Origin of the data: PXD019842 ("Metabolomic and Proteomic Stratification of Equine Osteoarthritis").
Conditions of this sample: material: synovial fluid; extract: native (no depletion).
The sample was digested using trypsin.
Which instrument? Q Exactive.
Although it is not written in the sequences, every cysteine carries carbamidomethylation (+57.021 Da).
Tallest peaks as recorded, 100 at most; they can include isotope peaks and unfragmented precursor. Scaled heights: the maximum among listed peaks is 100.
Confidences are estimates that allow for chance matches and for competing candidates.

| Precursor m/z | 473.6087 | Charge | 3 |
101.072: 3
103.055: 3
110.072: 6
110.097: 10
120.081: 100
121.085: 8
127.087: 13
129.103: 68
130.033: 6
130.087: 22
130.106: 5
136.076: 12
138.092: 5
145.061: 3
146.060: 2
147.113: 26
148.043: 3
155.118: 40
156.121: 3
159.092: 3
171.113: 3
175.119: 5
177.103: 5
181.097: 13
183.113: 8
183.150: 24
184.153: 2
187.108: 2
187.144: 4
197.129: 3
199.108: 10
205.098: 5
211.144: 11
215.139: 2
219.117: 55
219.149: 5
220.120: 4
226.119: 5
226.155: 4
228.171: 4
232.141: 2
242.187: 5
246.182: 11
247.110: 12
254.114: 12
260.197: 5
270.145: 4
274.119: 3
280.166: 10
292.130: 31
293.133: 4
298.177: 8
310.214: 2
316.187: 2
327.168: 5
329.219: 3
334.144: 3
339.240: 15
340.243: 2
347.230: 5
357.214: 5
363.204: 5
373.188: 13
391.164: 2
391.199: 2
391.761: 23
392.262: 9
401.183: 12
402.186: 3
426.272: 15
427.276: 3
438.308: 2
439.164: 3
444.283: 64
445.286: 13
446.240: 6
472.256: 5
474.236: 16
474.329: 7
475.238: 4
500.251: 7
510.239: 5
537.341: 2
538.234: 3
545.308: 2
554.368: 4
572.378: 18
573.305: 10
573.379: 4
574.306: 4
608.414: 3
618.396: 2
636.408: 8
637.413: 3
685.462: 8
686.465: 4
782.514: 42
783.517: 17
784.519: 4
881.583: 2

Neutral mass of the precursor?
From (m/z − 1.00728) × 3 we get 1417.804 Da.

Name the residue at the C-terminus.
Lysine, K.

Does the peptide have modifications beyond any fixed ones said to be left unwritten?
Modified: yes (oxidation on M1).

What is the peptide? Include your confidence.
- M[Oxidation]VSGFVPLKPTVK - confident, 99%

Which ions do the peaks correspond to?
120.081 = Imm-F; 121.085 = Imm-F iso1; 129.103 = y1-H2O; 130.087 = y1-NH3; 130.106 = y1-H2O iso1; 145.061 = internal SG; 147.113 = y1; 171.113 = internal PT-CO; 177.103 = internal GF-CO; 181.097 = internal PT-H2O; 183.113 = b2-CH4SO; 183.150 = internal PL-CO; 184.153 = internal PL-CO iso1; 187.108 = internal VS; 197.129 = internal VP; 199.108 = internal PT; 205.098 = internal GF; 211.144 = internal PL; 219.117 = a2; 220.120 = a2 iso1; 226.155 = internal KP; 228.171 = y2-H2O; 242.187 = internal LK; 246.182 = y2; 247.110 = b2; 270.145 = b3-CH4SO; 274.119 = internal SGF-H2O; 280.166 = internal PTV-H2O; 292.130 = internal SGF; 293.133 = internal SGF iso1; 298.177 = internal PTV; 310.214 = internal VPL; 327.168 = b4-CH4SO; 329.219 = y3-H2O; 334.144 = b3; 339.240 = internal PLK; 340.243 = internal PLK iso1; 347.230 = y3; 391.164 = b4; 391.199 = internal VSGF; 391.761 = y7++; 392.262 = y7++ iso1; 426.272 = y4-H2O; 427.276 = y4-H2O iso1; 438.308 = internal VPLK; 444.283 = y4; 445.286 = y4 iso1; 474.236 = b5-CH4SO; 475.238 = b5-CH4SO iso1; 510.239 = a5; 537.341 = internal PLKPT; 538.234 = b5; 554.368 = y5-H2O; 572.378 = y5; 573.305 = b6-CH4SO; 573.379 = y5 iso1; 574.306 = b6-CH4SO iso1; 636.408 = internal PLKPTV; 637.413 = internal PLKPTV iso1; 685.462 = y6; 686.465 = y6 iso1; 782.514 = y7; 783.517 = y7 iso1; 784.519 = y7 iso2; 881.583 = y8

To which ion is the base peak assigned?
At m/z 120.081: Imm-F, corresponding to the immonium ion of phenylalanine.

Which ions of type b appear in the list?
b2, b3, b4 and b5.

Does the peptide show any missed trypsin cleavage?
None.

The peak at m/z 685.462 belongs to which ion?
For m/z 685.462, the assignment is y6: the last 6 residues (LKPTVK), charge 1+.